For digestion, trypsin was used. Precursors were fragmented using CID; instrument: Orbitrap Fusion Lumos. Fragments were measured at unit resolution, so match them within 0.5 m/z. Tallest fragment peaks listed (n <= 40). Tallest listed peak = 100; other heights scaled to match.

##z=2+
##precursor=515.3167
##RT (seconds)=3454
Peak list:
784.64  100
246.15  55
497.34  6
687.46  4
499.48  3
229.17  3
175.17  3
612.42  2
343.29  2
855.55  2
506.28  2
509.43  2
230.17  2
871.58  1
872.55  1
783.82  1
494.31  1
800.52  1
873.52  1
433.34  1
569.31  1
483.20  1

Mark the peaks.
175.17	y(1)
246.15	y(2)
687.46	y(7)
343.29	b(1)
499.48	b(3)
784.64	b(6)
855.55	b(7)
229.17	y(2)-17
506.28	precursor-18(2+)

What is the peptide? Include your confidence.
(tmt)-LGVLGDAR
Conf.: confident

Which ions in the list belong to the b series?
b1, b3, b6 and b7.

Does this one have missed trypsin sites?
Count: 0.

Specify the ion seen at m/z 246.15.
The signal at m/z 246.15 is annotated y(2): the last 2 residues (AR), charge 1+.